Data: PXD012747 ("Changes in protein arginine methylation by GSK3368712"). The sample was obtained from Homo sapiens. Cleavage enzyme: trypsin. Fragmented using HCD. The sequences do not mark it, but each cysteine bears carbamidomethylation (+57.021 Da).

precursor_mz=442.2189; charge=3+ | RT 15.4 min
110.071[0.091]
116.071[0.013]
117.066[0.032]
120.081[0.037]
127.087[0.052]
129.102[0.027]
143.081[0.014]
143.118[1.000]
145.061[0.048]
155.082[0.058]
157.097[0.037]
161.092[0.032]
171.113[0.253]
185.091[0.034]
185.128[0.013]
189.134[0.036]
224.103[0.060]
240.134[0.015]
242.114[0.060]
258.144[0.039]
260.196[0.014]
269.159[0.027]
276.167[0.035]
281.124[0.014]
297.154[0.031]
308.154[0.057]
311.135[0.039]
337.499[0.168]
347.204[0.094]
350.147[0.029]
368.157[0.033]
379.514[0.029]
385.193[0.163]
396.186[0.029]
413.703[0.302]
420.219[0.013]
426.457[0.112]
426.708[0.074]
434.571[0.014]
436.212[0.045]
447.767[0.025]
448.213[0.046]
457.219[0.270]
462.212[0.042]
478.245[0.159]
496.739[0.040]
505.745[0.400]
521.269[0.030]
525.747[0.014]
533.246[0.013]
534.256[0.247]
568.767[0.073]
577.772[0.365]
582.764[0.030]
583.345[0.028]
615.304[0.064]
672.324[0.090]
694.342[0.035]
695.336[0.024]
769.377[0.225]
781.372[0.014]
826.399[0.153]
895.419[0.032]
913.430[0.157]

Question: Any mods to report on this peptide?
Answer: Yes. Reportable: methylation on R14.

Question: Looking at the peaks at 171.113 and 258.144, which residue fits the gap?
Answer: The two peaks differ by 87.031; this matches serine (S), residue mass 87.032.

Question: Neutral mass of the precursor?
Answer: 1323.635 Da, found by subtracting 1.00728 from the m/z and multiplying the difference by 3.

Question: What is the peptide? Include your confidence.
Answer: GLSGPSGPGHMASR(+14.02), probability 99%

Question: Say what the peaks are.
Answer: 189.134 y1; 276.167 y2; 347.204 y3; 478.245 y4; 615.304 y5; 308.154 y5^2; 672.324 y6; 769.377 y7; 385.193 y7^2; 826.399 y8; 413.703 y8^2; 913.430 y9; 457.219 y9^2; 505.745 y10^2; 534.256 y11^2; 577.772 y12^2; 171.113 b2; 258.144 b3; 568.767 b13^2; 895.419 y9-H2O; 448.213 y9-H2O^2; 496.739 y10-H2O^2; 525.747 y11-NH3^2; 240.134 b3-H2O; 297.154 b4-H2O; 143.118 a2; 436.212 prec-H2O^3; 117.066 internal SG-CO; 127.087 internal GP-CO; 145.061 internal SG; 155.082 internal GP; 157.097 internal PS-CO; 185.091 internal PS; 224.103 internal SGP-H2O; 242.114 internal SGP; 396.186 internal PSGPG; 533.246 internal PSGPGH; 110.071 Imm-H

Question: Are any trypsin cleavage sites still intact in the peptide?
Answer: There are none.

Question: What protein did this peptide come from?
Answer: Scaffold attachment factor B2 (SAFB2, Q14151), residues 884 to 897.

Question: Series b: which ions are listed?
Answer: b2, b3 and b13.

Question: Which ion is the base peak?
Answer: For m/z 143.118, the assignment is a2: the first 2 residues (GL), charge 1+, minus CO.